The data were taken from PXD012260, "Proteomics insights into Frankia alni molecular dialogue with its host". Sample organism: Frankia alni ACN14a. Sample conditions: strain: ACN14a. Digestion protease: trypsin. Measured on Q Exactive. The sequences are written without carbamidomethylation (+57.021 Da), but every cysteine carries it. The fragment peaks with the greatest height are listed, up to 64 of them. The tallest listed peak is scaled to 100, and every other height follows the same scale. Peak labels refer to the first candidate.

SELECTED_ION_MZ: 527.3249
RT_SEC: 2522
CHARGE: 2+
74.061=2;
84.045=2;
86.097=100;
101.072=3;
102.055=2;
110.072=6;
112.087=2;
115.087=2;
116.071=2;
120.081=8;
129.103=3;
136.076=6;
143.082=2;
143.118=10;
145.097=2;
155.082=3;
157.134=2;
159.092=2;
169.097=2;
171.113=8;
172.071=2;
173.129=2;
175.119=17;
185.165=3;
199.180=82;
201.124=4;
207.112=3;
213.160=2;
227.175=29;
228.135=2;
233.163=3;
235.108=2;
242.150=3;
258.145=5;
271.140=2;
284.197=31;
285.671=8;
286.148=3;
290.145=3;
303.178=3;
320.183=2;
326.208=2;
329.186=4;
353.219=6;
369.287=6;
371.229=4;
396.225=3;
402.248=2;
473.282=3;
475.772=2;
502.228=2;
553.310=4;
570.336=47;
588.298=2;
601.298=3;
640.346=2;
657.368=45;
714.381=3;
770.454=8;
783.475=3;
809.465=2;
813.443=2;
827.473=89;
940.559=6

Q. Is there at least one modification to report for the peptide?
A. No, none.

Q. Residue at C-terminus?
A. R = arginine.

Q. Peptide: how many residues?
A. Its length is 10 residues.

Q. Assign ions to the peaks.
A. 175.119 y1 +R | 303.178 y2 +Q | 402.248 y3 +V | 473.282 y4 +A | 570.336 y5 +P | 285.671 y5++ | 657.368 y6 +S | 329.186 y6++ | 770.454 y7 +L | 827.473 y8 +G | 940.559 y9 +L | 227.175 b2 +LL | 284.197 b3 +G | 286.148 y2-NH3 | 553.310 y5-NH3 | 640.346 y6-NH3 | 320.183 y6-H2O++ | 809.465 y8-H2O | 199.180 a2 | 143.118 internal LG-CO | 169.097 internal PA | 171.113 internal LG | 173.129 internal LS-CO | 201.124 internal LS | 228.135 internal VQ | 258.145 internal GLS | 371.229 internal LGLS | 396.225 internal PAVQ | 84.045 Imm-Q-NH3 | 86.097 Imm-L/I | 101.072 Imm-Q | 112.087 Imm-R-NH3

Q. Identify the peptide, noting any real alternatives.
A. {"LLGLSPAVQR": "99%"}
Apparently also in the isolation window: AGIVLVPDDR, 2+, precursor 527.80. Ions: 242.150 b3 | 290.145 y2 | 502.228 y4 | 601.298 y5 | 714.381 y6 | 813.443 y7